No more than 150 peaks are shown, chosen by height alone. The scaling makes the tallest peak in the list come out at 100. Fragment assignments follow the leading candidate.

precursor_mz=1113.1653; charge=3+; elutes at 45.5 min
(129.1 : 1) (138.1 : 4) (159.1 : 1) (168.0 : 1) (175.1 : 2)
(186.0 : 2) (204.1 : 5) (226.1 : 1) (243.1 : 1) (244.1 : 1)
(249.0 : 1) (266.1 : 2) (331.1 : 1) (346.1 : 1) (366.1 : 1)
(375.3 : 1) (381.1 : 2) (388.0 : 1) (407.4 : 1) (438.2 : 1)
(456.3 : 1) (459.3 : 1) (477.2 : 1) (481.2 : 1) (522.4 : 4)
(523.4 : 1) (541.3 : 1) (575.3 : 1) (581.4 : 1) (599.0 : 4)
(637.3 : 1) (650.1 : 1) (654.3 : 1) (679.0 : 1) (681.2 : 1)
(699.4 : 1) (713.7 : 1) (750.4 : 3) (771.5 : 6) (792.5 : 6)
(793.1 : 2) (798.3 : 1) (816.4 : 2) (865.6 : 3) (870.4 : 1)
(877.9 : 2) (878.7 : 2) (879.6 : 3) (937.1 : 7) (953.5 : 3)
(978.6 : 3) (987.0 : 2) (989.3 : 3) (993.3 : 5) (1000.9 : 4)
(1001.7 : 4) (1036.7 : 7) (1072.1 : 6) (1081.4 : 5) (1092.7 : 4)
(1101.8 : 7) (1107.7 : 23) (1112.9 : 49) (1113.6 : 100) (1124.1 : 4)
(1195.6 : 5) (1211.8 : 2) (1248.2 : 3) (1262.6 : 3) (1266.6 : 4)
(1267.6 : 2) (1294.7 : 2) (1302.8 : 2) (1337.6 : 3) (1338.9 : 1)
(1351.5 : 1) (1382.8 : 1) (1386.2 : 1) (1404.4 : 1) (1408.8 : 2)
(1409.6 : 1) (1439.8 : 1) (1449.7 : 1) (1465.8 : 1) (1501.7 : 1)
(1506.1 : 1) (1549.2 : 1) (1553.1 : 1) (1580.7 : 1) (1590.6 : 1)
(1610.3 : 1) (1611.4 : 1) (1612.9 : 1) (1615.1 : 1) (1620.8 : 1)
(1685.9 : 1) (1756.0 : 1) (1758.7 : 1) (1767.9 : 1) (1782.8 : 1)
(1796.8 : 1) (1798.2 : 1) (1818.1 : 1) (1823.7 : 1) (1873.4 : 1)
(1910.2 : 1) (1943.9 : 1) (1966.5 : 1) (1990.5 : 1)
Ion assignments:
175.1,y1
375.3,y3
522.4,y4
637.3,y5
750.4,y6
865.6,y7
978.6,y8
1195.6,y10
1266.6,y11
1337.6,y12
1465.8,y13
1796.8,y16
266.1,b2
381.1,b3
438.2,b4
575.3,b5
816.4,b7
953.5,b8
477.2,b8^2
599.0,b11^2
771.5,b14^2
879.6,b16^2
937.1,b17^2
1000.9,b18^2
1036.7,b19^2
1072.1,b20^2
1294.7,b24^2
1351.5,b25^2
1408.8,b26^2
249.0,b2-NH3
798.3,b7-H2O
993.3,b9-NH3
870.4,b16-H2O^2
523.4,y4 M+1
1267.6,y11 M+1
ID: HQDGHKLHGADTEDSEDQAANCLDLDFVTR, secure, 99%
Modifications: none
Molecular formula: C137H209N43O53S
Error: +1.2 ppm
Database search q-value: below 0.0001
Taxon: Mus musculus
Stretches of unproven order: H1-Q2, K6-L7, G9-D11, T12-D14, S15-E16, N21-C22, V28-T29

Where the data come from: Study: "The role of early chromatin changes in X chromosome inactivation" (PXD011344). The sample is from Mus musculus. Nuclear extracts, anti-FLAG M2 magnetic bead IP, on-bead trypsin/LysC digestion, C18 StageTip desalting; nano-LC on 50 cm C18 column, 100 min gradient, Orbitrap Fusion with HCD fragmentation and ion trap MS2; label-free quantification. Experimental condition: strain: TX1072 female embryonic stem cell line or derived clone; material: embryonic stem cell nuclear extract; extract: anti-FLAG immunoprecipitation, on-bead digest. Enzyme used for proteolysis: trypsin. The peptide ions were fragmented by HCD; the mass spectrometer was Orbitrap Fusion. MS2 resolution: low (0.5 m/z tolerance).